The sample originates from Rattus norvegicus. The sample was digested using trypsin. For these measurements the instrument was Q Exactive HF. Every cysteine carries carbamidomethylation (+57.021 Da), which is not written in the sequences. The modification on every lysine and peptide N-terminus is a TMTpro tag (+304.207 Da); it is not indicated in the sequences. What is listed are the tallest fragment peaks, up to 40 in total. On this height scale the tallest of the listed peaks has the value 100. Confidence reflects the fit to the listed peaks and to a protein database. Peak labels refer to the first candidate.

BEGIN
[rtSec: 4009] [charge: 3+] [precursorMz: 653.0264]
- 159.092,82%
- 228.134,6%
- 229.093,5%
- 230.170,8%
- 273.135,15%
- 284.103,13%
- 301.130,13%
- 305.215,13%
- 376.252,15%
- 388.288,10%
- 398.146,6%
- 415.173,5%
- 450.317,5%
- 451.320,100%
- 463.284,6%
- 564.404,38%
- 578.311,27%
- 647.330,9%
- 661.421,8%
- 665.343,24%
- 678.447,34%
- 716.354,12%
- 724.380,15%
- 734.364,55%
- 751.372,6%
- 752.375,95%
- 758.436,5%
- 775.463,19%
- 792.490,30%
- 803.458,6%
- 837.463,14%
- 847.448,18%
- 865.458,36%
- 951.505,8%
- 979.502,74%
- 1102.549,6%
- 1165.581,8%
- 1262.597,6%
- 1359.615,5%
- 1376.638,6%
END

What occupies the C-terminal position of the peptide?
Lysine, i.e. K.

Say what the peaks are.
159.09  immonium W
228.13  int. IN
229.09  int. NN
273.14  int. NW-CO
301.13  int. NW
305.22  intact tag
376.25  b1
415.17  int. NWN
451.32  y1
463.28  b2
564.40  y2
578.31  b3
647.33  b4-H2O
661.42  y3-NH3
665.34  b4
678.45  y3
724.38  a5
734.36  b5-H2O
752.38  b5
775.46  y4-NH3
792.49  y4
837.46  a6
847.45  b6-H2O
865.46  b6
951.51  a7
979.50  b7
1165.58  b8
1262.60  b9-NH3
1376.64  b10-NH3

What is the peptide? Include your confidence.
ASDSSINWNNLK
Confidence: 99%

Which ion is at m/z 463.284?
For m/z 463.284, the assignment is b2: the first 2 residues (AS), charge 1+.